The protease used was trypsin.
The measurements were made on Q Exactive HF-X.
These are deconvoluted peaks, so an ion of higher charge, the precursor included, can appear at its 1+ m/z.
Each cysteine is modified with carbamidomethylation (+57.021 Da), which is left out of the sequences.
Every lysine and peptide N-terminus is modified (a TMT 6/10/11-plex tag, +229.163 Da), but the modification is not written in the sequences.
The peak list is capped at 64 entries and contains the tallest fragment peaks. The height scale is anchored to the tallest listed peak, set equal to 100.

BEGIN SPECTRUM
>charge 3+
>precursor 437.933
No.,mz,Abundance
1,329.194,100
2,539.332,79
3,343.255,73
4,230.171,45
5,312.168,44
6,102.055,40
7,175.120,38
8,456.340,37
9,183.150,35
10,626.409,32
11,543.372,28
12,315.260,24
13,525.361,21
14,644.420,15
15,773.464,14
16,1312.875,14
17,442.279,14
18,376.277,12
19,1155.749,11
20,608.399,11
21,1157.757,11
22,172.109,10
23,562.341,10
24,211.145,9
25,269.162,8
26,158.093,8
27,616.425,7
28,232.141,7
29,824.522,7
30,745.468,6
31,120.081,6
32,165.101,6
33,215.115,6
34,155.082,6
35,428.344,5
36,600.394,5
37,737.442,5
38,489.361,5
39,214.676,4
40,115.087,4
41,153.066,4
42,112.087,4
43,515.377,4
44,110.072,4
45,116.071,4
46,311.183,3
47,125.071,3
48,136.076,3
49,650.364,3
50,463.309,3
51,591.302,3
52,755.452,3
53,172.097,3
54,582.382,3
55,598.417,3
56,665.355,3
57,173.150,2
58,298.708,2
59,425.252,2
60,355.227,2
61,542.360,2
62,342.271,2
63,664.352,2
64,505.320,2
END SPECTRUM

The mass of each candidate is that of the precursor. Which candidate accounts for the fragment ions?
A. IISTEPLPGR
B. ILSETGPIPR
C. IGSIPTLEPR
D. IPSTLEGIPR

It's A: IISTEPLPGR. Counting the matched b and y ions gives 11 for A, 6 for B, 3 for C and 3 for D.

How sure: very high
Identified fragments:
102.06  immonium E
112.09  immonium R-NH3
155.08  internal-PG
158.09  y1-NH3
165.10  y3²⁺
175.12  y1
183.15  internal-PL-CO
211.15  internal-PL
215.12  y2-NH3
230.17  whole tag
232.14  y2
311.18  y3-H2O
312.17  y3-NH3
315.26  a1
329.19  y3
343.26  b1
425.25  y4-NH3
428.34  a2
442.28  y4
456.34  b2
515.38  a3
525.36  b3-H2O
539.33  y5
543.37  b3
616.43  a4
626.41  b4-H2O
644.42  b4
650.36  y6-H2O
745.47  a5
755.45  b5-H2O
773.46  b5